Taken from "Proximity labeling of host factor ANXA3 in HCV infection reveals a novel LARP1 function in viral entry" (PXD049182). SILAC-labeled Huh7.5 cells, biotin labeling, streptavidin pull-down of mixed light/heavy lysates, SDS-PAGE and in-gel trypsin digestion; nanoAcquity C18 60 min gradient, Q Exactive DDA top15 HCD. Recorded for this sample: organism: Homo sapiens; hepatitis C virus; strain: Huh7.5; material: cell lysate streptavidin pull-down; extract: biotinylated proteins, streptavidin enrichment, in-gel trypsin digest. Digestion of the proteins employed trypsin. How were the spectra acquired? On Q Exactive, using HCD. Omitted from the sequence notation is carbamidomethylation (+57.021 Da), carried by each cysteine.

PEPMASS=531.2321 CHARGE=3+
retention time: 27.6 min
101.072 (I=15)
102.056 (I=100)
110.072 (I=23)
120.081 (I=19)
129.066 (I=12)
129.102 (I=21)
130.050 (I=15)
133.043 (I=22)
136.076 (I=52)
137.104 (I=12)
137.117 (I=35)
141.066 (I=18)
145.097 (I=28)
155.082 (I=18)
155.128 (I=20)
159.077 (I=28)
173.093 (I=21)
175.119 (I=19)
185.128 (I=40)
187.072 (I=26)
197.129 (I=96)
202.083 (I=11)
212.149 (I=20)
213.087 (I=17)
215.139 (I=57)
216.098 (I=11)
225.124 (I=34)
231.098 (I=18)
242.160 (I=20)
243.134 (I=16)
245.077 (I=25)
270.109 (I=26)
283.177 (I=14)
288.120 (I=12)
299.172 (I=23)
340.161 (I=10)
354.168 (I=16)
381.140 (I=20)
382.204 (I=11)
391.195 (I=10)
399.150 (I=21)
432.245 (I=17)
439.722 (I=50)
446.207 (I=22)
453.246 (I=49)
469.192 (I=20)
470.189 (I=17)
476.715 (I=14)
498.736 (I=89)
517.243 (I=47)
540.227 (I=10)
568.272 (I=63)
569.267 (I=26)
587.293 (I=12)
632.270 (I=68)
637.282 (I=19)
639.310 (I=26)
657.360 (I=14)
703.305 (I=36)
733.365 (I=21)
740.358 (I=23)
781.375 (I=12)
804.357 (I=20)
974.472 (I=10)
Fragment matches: 185.128 is y1 | 299.172 is y2 | 446.207 is y3 | 517.243 is y4 | 632.270 is y5 | 703.305 is y6 | 804.357 is y7 | 243.134 is b2 | 453.246 is y4-CH4SO | 568.272 is y5-CH4SO | 639.310 is y6-CH4SO | 740.358 is y7-CH4SO | 225.124 is b2-H2O | 354.168 is b3-H2O | 469.192 is b4-H2O | 540.227 is b5-H2O | 102.056 is a1 | 215.139 is a2 | 270.109 is internal DAT-H2O | 288.120 is internal DAT
Interpretation: ELEDATETADAM[Oxidation]NR[Label:13C(6)15N(4)]
Assignment confidence: almost certain, 99%
Other contenders: -
Modifications: oxidation on M12 and a heavy SILAC label on R14 | Monoisotopic mass: 1590.6707 Da | Error: +2.4 ppm | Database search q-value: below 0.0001 | Source protein: Myosin-9 (MYH9, P35579) | Location: 1899-1912